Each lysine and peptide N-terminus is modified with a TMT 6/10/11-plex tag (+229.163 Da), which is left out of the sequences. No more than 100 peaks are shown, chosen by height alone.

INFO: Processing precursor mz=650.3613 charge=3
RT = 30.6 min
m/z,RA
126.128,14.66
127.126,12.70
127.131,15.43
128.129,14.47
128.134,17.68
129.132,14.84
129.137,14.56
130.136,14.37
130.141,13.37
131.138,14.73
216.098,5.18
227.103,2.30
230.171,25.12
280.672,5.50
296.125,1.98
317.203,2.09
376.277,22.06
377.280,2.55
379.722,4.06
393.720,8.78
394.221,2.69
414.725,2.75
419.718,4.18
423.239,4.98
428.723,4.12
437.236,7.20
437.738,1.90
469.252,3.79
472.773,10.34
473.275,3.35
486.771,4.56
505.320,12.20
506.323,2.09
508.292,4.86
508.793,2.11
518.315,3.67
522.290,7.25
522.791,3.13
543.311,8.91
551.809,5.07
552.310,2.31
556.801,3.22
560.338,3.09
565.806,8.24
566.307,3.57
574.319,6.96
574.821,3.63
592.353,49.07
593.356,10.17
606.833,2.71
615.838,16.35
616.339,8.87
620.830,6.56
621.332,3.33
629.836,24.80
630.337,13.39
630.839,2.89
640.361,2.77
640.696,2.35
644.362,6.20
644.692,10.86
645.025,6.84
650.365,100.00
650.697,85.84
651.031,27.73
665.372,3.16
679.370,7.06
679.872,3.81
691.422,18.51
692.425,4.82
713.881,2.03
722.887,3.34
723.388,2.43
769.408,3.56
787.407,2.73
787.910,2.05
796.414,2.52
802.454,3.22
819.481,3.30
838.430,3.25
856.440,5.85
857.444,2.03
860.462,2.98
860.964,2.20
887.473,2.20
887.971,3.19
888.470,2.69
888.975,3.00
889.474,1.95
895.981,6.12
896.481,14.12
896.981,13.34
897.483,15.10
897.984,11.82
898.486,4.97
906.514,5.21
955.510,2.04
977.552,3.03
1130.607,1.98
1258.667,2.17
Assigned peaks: 376.277: y1 +K, 505.320: y2 +E, 592.353: y3 +S, 691.422: y4 +V, 819.481: y5 +Q, 906.514: y6 +S, 977.552: y7 +A, 317.203: b1 +S, 560.338: b3 +SR, 280.672: b3(2+), 393.720: b5(2+) +PE, 437.236: b6(2+) +S, 486.771: b7(2+) +V, 522.290: b8(2+) +A, 1130.607: b9 +S, 565.806: b9(2+), 1258.667: b10 +Q, 629.836: b10(2+), 679.370: b11(2+) +V, 722.887: b12(2+) +S, 787.407: b13(2+) +E, 802.454: y5-NH3, 543.311: b3-NH3, 640.361: b4-NH3, 769.408: b5-NH3, 856.440: b6-NH3, 428.723: b6-NH3(2+), 955.510: b7-NH3, 556.801: b9-H2O(2+), 620.830: b10-H2O(2+), 713.881: b12-H2O(2+), 644.362: prec-H2O(3+), 644.692: prec-NH3(3+), 650.365: prec(3+), 216.098: int. SQ, 227.103: int. PE, 230.171: whole tag, 126.128: tag reporter, 127.126: tag reporter, 127.131: tag reporter, 128.129: tag reporter, 128.134: tag reporter, 129.132: tag reporter, 129.137: tag reporter, 130.136: tag reporter, 130.141: tag reporter, 131.138: tag reporter, 377.280: y1 iso1, 394.221: b5(2+) iso1, 437.738: b6(2+) iso1, 506.323: y2 iso1, 522.791: b8(2+) iso1, 566.307: b9(2+) iso1, 593.356: y3 iso1, 621.332: b10-H2O(2+) iso1, 630.337: b10(2+) iso1, 630.839: b10(2+) iso2, 645.025: prec-NH3(3+) iso1, 650.697: prec(3+) iso1, 651.031: prec(3+) iso2, 679.872: b11(2+) iso1, 692.425: y4 iso1, 723.388: b12(2+) iso1, 787.910: b13(2+) iso1, 857.444: b6-NH3 iso1
Shortlist:
1. SSRPESVASQVSEK (99%)
PTMs: only the fixed ones
Precursor mass error: -0.5 ppm
Intensity explained: 79%
Bonds covered: 11 of 13
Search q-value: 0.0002
Source protein: Microtubule-associated protein futsch (futsch, Q9W596)
Protein positions: 4479-4492
Organism: Drosophila melanogaster
Observed mass: 1948.062 Da

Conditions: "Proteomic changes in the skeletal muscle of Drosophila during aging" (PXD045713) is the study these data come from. Biological source: Drosophila melanogaster. Sample details: run type: fraction series; strain: w1118; material: thorax (skeletal muscle), male; mixed conditions: age 1 week and 8 weeks; fraction: 8. The digesting enzyme was trypsin. Fragmentation: HCD; instrument: Orbitrap Fusion.